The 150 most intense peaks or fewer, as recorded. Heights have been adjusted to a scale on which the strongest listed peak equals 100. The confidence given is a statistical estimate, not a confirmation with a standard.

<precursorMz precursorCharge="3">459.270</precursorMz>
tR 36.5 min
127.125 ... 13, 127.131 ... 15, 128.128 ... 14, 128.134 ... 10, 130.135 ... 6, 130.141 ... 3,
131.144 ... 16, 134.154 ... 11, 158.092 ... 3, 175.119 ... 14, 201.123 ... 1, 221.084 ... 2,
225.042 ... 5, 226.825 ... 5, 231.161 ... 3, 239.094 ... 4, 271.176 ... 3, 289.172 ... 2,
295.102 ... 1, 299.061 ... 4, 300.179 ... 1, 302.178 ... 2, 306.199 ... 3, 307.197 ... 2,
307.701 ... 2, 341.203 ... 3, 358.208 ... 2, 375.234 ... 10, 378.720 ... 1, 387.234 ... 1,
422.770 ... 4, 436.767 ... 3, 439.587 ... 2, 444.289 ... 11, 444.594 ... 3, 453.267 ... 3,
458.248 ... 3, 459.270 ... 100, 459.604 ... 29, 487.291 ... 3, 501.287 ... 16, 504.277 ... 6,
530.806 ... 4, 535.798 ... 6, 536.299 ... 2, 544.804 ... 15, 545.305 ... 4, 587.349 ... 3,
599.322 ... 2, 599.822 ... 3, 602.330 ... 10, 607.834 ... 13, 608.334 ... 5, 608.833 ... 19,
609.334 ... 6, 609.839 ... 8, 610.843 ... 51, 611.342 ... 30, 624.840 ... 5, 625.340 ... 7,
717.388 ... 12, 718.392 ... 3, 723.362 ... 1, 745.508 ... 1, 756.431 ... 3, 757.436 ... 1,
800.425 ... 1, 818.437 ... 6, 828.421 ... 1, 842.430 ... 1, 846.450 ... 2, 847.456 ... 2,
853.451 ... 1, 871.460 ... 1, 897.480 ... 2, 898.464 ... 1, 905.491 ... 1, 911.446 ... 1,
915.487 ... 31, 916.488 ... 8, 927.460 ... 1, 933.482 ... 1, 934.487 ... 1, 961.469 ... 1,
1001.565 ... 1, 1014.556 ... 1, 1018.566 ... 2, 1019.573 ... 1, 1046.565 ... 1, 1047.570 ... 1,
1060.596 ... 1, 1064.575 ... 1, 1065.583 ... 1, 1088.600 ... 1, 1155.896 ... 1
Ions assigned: 175.119 [y1]; 375.234 [y3]; 504.277 [y4]; 302.178 [y5(2+)]; 717.388 [y7]; 818.437 [y8]; 915.487 [y9]; 231.161 [b1(2+)]; 387.234 [b5(2+)]; 436.767 [b6(2+)]; 1001.565 [b7]; 501.287 [b7(2+)]; 1088.600 [b8]; 544.804 [b8(2+)]; 158.092 [y1-NH3]; 271.176 [y2-NH3]; 358.208 [y3-NH3]; 800.425 [y8-H2O]; 897.480 [y9-H2O]; 898.464 [y9-NH3]; 756.431 [b5-NH3]; 378.720 [b5-NH3(2+)]; 535.798 [b8-H2O(2+)]; 453.267 [precursor-H2O(3+)]; 459.270 [precursor(3+)]; 201.123 [internal-SL]; 127.125 [reporter]; 127.131 [reporter]; 128.128 [reporter]; 128.134 [reporter]; 130.135 [reporter]; 130.141 [reporter]; 131.144 [reporter]; 134.154 [reporter]; 459.604 [precursor(3+) iso1]; 536.299 [b8-H2O(2+) iso1]; 545.305 [b8(2+) iso1]; 718.392 [y7 iso1]; 757.436 [b5-NH3 iso1]; 916.488 [y9 iso1]
Match: (tmtpro)-RPTGGVESLR
How sure: 0.99
Molecular formula: C52[13C]7H103N17[15N]2O18 | Explained intensity: 60% | Backbone bonds with an ion: 8 of 9 | Stretches of unproven order: none

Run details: Protease used: trypsin. Instrument used: Orbitrap Fusion Lumos.